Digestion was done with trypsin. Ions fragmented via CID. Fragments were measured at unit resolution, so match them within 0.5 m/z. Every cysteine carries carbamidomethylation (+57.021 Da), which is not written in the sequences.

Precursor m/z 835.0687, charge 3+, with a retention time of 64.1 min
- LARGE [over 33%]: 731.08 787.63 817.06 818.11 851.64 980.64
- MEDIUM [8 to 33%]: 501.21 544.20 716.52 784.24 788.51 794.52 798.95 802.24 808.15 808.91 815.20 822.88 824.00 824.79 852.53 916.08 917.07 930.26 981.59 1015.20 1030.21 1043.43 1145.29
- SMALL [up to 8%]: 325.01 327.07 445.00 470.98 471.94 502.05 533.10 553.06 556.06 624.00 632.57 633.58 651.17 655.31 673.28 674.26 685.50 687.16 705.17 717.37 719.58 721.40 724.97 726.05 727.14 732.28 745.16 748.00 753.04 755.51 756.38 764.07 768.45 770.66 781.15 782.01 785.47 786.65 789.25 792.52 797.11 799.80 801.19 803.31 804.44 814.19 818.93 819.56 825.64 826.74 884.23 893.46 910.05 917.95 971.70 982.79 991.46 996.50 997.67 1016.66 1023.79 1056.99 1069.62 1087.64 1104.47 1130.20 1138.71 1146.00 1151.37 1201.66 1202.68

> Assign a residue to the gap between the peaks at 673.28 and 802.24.
That is a gap of 128.96, so it matches glutamate (E) (residue mass 129.04).

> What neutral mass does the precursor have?
Take the m/z, subtract 1.00728, multiply what remains by 3, and you get 2502.184 Da.

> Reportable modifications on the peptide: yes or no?
No modification to report.

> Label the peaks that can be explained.
501.21 (y4); 731.08 (y12 2+); 787.63 (y13 2+); 822.88 (y14 2+); 851.64 (y15 2+); 916.08 (y16 2+); 980.64 (y17 2+); 1030.21 (y18 2+); 1145.29 (y20 2+); 544.20 (b5); 673.28 (b6); 802.24 (b7); 930.26 (b9); 1043.43 (b10); 808.91 (b15 2+); 784.24 (b7-H2O); 502.05 (y4 M+1); 803.31 (b7 M+1)

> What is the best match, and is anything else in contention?
VDDDVEEGAIPSYLLDRDPTQR, very strong

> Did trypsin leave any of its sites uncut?
1 altogether: after R17.

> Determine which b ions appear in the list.
b5, b6, b7, b9, b10 and b15.